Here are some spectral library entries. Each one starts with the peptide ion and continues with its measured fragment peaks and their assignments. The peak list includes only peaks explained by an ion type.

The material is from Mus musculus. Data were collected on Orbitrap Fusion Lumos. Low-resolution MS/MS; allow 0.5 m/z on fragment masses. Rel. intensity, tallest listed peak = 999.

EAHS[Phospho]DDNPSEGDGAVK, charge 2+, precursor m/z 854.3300
129.10 447 y1-H2O
146.99 831 y1
246.13 744 y2
317.14 224 y3
338.10 588 b3
374.39 757 y4
546.26 767 y6
602.07 277 b5-H2O
705.40 999 y14-H3PO4++
751.23 349 b7-H3PO4
762.28 248 y8
805.37 597 precursor-H3PO4++
831.28 574 b7-H2O
832.35 309 b7-H2O isotope
859.34 861 y9
860.44 239 y9 isotope
Chance of being right: 99%

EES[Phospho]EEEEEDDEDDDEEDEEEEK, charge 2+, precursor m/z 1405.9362
129.10 300 y1-H2O
231.08 286 a2
241.09 679 b2-H2O
258.13 284 y2-H2O
259.00 999 b2
276.17 360 y2
328.16 598 b3-H3PO4
387.20 482 y3-H2O
405.14 285 y3
457.05 547 b4-H3PO4
534.12 345 y4
555.16 332 b4
586.11 566 b5-H3PO4
645.38 350 y5-H2O
663.35 333 y5
715.28 358 b6-H3PO4
778.34 553 y6
907.40 267 y7
1036.48 313 y8
1151.52 481 y9
Chance of being right: 99%

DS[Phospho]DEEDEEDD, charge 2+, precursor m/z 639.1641
134.04 999 y1
185.07 356 b2-H3PO4
249.08 779 y2
300.15 614 b3-H3PO4
429.14 571 b4-H3PO4
507.07 190 y4
558.28 637 b5-H3PO4
559.21 184 b5-H3PO4 isotope
673.30 509 b6-H3PO4
802.29 190 b7-H3PO4
Chance of being right: 99%